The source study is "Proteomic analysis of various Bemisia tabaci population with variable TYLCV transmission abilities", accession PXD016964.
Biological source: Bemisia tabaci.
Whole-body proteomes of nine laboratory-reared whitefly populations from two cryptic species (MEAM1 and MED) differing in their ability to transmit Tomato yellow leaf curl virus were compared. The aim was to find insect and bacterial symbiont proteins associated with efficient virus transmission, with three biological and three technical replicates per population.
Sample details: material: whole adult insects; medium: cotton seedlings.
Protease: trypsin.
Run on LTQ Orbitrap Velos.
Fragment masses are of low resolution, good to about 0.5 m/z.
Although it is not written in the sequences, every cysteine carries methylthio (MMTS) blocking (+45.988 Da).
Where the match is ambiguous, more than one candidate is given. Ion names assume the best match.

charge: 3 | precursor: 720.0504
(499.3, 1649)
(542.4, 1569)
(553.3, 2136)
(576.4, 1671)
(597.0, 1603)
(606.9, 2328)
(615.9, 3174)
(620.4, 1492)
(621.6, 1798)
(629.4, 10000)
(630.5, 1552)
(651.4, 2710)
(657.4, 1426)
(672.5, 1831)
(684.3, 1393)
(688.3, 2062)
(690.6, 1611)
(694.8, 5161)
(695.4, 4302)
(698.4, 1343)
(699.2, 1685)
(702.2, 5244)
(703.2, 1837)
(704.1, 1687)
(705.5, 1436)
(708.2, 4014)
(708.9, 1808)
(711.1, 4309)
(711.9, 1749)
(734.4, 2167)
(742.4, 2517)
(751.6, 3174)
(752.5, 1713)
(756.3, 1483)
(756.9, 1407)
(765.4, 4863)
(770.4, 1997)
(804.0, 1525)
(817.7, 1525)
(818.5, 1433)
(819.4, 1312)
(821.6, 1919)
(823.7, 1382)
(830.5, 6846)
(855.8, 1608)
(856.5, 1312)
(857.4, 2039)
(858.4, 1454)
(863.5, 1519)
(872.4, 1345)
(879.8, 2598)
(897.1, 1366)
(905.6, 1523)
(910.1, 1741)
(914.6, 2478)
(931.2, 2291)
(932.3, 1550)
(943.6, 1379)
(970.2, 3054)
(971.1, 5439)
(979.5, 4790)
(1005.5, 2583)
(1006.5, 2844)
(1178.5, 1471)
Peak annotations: 629.4 is y6; 742.4 is y7; 856.5 is y8; 943.6 is y9; 615.9 is y12++; 651.4 is y13++; 694.8 is y14++; 751.6 is y15++; 830.5 is y17++; 879.8 is y18++; 979.5 is y20++; 499.3 is b5; 657.4 is b7; 770.4 is b8; 857.4 is b9; 708.9 is b15++; 765.4 is b16++; 914.6 is b19++; 971.1 is b20++; 1006.5 is b21++; 630.5 is y6 iso1
Suggested sequence: SIAQVGTISAN(+0.98)GDSNIGQLIAK
Confidence: 0.95
Calculated monoisotopic mass: 2157.1277 Da
Error: +0.8 ppm
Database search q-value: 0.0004
Protein's organism: Bemisia tabaci